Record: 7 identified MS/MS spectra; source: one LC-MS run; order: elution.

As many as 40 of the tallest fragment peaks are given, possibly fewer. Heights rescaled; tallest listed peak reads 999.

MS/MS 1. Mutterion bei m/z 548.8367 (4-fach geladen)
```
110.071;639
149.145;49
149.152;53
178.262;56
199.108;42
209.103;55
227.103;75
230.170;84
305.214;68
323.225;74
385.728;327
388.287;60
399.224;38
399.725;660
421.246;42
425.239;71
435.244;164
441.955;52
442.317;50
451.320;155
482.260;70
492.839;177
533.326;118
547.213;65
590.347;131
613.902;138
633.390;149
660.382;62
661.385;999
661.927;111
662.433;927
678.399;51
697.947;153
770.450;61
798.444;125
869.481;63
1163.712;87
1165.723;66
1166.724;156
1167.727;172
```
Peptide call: (+304.21)-LDGAHAPELTK(+304.21)K(+304.21) (prob. 99%)
Precursor error: +1.4 ppm | Order taken from the database: L1-D2, E8-L9
Annotated peaks: 451.320: y1; 442.317: y2^2; 492.839: y3^2; 613.902: y5^2; 662.433: y6^2; 441.955: y6^3; 697.947: y7^2; 533.326: b2; 590.347: b3; 661.385: b4; 798.444: b5; 399.725: b5^2; 869.481: b6; 435.244: b6^2; 633.390: a4; 770.450: a5; 199.108: int. PE-28; 209.103: int. AH; 227.103: int. PE; 110.071: imm. H; 305.214: tag ion

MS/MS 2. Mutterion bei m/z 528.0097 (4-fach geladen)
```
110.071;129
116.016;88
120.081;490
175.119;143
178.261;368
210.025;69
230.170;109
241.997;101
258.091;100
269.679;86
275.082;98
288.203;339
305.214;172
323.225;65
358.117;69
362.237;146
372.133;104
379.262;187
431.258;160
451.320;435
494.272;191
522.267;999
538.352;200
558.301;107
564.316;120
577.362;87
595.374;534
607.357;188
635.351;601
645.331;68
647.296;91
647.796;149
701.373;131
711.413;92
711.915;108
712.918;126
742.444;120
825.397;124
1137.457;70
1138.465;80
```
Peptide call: (+304.21)-GC(+57.02)LPC(+57.02)NC(+57.02)NSFGSK(+304.21) (prob. 99%)
Precursor error: -0.1 ppm | Order taken from the database: P4-S9
Annotated peaks: 451.320: y1; 538.352: y2; 269.679: y2^2; 595.374: y3; 742.444: y4; 362.237: b1; 522.267: b2; 635.351: b3; 577.362: y3-18; 494.272: a2; 607.357: a3; 258.091: int. PC(+57.02); 275.082: int. C(+57.02)N; 372.133: int. PC(+57.02)N; 120.081: imm. F; 305.214: tag ion

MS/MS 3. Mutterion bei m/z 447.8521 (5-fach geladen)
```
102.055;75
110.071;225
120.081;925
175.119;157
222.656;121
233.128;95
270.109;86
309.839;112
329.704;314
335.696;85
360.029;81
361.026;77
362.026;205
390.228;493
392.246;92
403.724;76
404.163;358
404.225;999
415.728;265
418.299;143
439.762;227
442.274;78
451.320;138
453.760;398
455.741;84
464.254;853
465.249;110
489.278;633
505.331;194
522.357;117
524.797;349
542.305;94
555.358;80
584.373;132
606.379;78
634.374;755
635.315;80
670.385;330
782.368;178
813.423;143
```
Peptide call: (+304.21)-HLDHVAALFPGDVDRLR (prob. 99%)
Precursor error: -0.2 ppm | Order taken from the database: L8-F9, G11-D12, V13-D14, R15-L16
Annotated peaks: 175.119: y1; 222.656: y3^2; 329.704: y5^2; 415.728: y7^2; 464.254: y8^2; 309.839: y8^3; 442.274: b1; 555.358: b2; 670.385: b3; 335.696: b3^2; 404.225: b4^2; 453.760: b5^2; 489.278: b6^2; 524.797: b7^2; 542.305: y4-17; 813.423: y7-17; 455.741: y8-17^2; 270.109: int. PGD; 465.249: int. LDHV; 110.071: imm. H; 120.081: imm. F

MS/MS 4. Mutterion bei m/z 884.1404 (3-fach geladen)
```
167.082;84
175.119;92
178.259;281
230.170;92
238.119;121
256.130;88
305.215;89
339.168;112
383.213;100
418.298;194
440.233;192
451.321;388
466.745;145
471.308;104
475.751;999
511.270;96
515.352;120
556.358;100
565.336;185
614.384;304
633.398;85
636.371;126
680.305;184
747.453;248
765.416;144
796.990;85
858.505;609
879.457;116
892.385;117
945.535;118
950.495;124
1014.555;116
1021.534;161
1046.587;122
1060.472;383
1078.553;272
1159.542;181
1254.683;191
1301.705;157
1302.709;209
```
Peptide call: (+304.21)-IM(+15.99)AENAAGISAPSATSPFYK(+304.21) (prob. 99%)
Precursor error: +0.9 ppm | Order taken from the database: I9-A11, P12-A14, P17-F18
Annotated peaks: 451.321: y1; 614.384: y2; 858.505: y4; 945.535: y5; 1046.587: y6; 1301.705: y9; 418.298: b1; 565.336: b2; 636.371: b3; 765.416: b4; 879.457: b5; 950.495: b6; 1021.534: b7; 1078.553: b8; 1014.555: b8-64; 238.119: int. SAP-18; 256.130: int. SAP; 305.215: tag ion; 1302.709: y9 iso1

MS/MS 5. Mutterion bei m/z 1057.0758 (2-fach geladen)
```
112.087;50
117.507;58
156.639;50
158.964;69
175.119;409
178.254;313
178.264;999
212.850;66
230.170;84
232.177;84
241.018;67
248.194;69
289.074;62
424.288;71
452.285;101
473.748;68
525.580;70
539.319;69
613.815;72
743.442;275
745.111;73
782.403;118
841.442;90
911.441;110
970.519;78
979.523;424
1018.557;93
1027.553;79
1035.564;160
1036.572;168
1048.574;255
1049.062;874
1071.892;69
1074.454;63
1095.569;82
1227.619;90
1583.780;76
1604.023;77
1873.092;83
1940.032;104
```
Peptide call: (+304.21)-FSNEEIAMATVTALRR (prob. 90%)
Precursor error: +2.3 ppm | Order taken from the database: N3-E4, I6-A7, M8-R15
Annotated peaks: 175.119: y1; 452.285: b1; 539.319: b2; 782.403: b4; 911.441: b5; 1095.569: b7; 424.288: a1; 1048.574: parent-17^2; 112.087: imm. R-17

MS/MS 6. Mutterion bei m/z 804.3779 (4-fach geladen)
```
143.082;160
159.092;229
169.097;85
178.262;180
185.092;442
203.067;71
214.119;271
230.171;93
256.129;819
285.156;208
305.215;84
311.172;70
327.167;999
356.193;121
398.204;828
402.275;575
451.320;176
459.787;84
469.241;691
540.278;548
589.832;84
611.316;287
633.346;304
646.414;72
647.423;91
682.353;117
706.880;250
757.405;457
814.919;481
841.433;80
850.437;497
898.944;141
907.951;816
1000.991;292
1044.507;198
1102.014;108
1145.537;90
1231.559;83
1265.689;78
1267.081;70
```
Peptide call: (+42.01)-AAAAAAAAAAGDSDSWDADTFSMEDPVRK(+304.21) (prob. 99%)
Precursor error: -0.6 ppm | Order taken from the database: A1-A2, G11-D12, M23-E24, P26-R28
Annotated peaks: 451.320: y1; 402.275: y4^2; 459.787: y5^2; 589.832: y7^2; 1265.689: y8; 633.346: y8^2; 706.880: y9^2; 757.405: y10^2; 814.919: y11^2; 850.437: y12^2; 907.951: y13^2; 1000.991: y14^2; 1044.507: y15^2; 1102.014: y16^2; 1145.537: y17^2; 1231.559: y19^2; 1267.081: y20^2; 185.092: b2; 256.129: b3; 327.167: b4; 398.204: b5; 469.241: b6; 540.278: b7; 611.316: b8; 682.353: b9; 841.433: y12-18^2; 898.944: y13-18^2; 143.082: int. AA; 203.067: int. DS; 214.119: int. AAA; 285.156: int. AAAA; 159.092: imm. W; 305.215: tag ion

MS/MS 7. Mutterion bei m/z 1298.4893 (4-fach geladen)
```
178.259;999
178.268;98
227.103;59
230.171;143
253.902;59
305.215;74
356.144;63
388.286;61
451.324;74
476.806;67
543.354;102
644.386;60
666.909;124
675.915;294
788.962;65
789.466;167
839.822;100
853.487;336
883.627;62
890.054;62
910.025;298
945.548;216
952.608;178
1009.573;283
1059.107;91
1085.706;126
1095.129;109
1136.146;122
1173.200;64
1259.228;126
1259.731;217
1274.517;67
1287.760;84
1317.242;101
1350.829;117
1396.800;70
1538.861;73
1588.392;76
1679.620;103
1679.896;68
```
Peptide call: (+304.21)-QSK(+304.21)PVTTPEEIAQVATISANGDK(+304.21)DIGNIISDAMK(+304.21)K(+304.21) (prob. 90%)
Precursor error: -0.1 ppm | Order taken from the database: Q1-K3, P4-T7, P8-E9, A15-N20, G21-D22, K23-I29, S30-D31, A32-M33
Annotated peaks: 451.324: y1; 883.627: y2; 1085.706: y4; 543.354: y4^2; 1287.760: y6; 644.386: y6^2; 1173.200: y13^2; 1259.228: y15^2; 839.822: y15^3; 952.608: b3; 476.806: b3^2; 1350.829: b7; 675.915: b7^2; 788.962: b9^2; 853.487: b10^2; 910.025: b11^2; 945.548: b12^2; 1009.573: b13^2; 1059.107: b14^2; 666.909: b7-18^2; 1136.146: b16-18^2; 227.103: int. PE; 356.144: int. PEE; 305.215: tag ion; 1259.731: y15^2 iso1

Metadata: The sample analysed here came from Mus musculus. Conditions of this sample: material: heart. Proteins were subjected to digestion with trypsin. Fragmentation was carried out by HCD, with Orbitrap Fusion Lumos as the instrument.